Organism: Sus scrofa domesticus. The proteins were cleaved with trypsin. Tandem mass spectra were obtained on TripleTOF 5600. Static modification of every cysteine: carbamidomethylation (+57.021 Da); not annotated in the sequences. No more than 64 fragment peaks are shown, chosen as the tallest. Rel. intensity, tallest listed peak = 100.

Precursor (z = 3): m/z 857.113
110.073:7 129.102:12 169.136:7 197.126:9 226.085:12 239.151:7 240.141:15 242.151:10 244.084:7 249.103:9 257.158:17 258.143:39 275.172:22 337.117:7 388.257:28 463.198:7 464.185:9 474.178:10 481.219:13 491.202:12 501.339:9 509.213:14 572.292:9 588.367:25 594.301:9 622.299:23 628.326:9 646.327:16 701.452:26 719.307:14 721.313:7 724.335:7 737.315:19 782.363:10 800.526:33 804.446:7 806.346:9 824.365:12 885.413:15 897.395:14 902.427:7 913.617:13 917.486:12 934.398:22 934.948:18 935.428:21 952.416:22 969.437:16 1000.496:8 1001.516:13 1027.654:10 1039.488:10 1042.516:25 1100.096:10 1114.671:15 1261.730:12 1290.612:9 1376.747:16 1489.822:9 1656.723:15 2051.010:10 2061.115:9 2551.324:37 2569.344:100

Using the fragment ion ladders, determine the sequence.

The precursor ion at m/z 857.113 carries charge 3+, so its neutral mass is 2568.317 Da.

The y-ion series, read from the C-terminus, with a start of 19.018 (water plus a proton):
y2 275.172: +256.154 = a gap that fits K + Q (order open)
y3 388.257: +113.085 = L/I
y4 501.339: +113.082 = L/I
y5 588.367: +87.028 = S
y6 701.452: +113.085 = L/I
y7 800.526: +99.074 = V
y8 913.617: +113.091 = L/I
y9 1027.654: +114.037 = N
y10 1114.671: +87.017 = S
y12 1376.747: +262.076 = a gap that fits D + F, or D + M(+15.99), or M + M (order open)
y13 1489.822: +113.075 = L/I
y ion 2061.115: +571.293 = an unread stretch
From the final y ion to the whole peptide (MH+): 508.21 = an unread stretch

Start at 1.007 (a proton) and follow the b series from the N-terminus:
b ion 509.213: +508.206 = an unread stretch
b ion 622.299: +113.086 = L/I
b ion 737.315: +115.016 = D
b ion 824.365: +87.050 = S
b ion 952.416: +128.051 = Q
b ion 1656.723: +704.307 = an unread stretch

Across the two ladders, b 952.416 to the complement of y 1489.822: 128.09 = K

Reading, N- to C-terminus: (508.206 Da)LDSQKL(262.076 Da)SNLVLSLL(256.154 Da) (unresolved stretches are given as masses). L = Leu or Ile.

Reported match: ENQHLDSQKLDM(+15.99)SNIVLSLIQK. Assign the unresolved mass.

- ENQH: calculated 508.203, observed 508.206
- DM(+15.99): calculated 262.062, observed 262.076
- QK: calculated 256.154, observed 256.154
The whole peptide comes to 2568.322 Da, against 2568.317 measured.

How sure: high, 99%
Fragment annotation: imm. H = 110.073; y(1)-H2O = 129.102; b(2)-H2O = 226.085; internal IQ = 242.151; y(2)-NH3 = 258.143; y(2) = 275.172; y(3) = 388.257; a(4) = 481.219; b(4)-H2O = 491.202; y(4) = 501.339; b(4) = 509.213; y(5) = 588.367; a(5) = 594.301; b(5) = 622.299; y(6) = 701.452; b(6)-H2O = 719.307; b(6) = 737.315; y(7) = 800.526; b(7)-H2O = 806.346; b(7) = 824.365; b(15)(2+) = 885.413; y(8) = 913.617; b(8)-H2O = 934.398; b(16)(2+) = 934.948; b(8) = 952.416; y(9) = 1027.654; y(10) = 1114.671; y(11) = 1261.730; b(11)-H2O = 1290.612; y(12) = 1376.747; y(13) = 1489.822; b(14) = 1656.723; b(18)-H2O = 2051.010; y(18) = 2061.115; precursor = 2569.344